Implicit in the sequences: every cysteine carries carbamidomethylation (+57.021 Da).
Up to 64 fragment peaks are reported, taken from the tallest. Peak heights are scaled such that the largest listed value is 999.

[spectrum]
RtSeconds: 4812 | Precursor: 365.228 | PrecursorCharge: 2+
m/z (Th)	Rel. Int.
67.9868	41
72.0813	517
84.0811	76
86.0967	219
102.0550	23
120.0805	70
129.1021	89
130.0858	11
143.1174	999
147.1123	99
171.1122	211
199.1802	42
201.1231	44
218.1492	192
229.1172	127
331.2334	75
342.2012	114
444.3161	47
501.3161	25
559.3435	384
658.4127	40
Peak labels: y1 +K = 147.1123 | y2 +A = 218.1492 | y3 +L = 331.2334 | y4 +L = 444.3161 | y5 +D = 559.3435 | y6 +V = 658.4127 | b2 +AV = 171.1122 | y1-H2O = 129.1021 | y1-NH3 = 130.0858 | y2-NH3 = 201.1231 | a2 = 143.1174 | internal DL = 229.1172 | internal DLL = 342.2012 | imm. V = 72.0813 | imm. K-NH3 = 84.0811 | imm. L/I = 86.0967
Best candidate: AVDLLAK
Est. probability: 99%
Matched intensity: 94% | Cleavages seen: 6 of 6 | From protein: Histidine ammonia-lyase (hutH, Q88CZ7) | Taxon: Pseudomonas putida | Measured neutral mass: 728.441 Da | Order taken from the database: none

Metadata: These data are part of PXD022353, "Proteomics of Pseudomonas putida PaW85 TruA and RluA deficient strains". Taxonomy: Pseudomonas putida KT2440. Recorded for this sample: strain: PaW85 (KT2440 isogenic); material: whole cells; genotype: wild type; medium: M9 glucose + casamino acids; time: mid-log phase. The proteins underwent trypsin digestion. The data come from LTQ Orbitrap XL.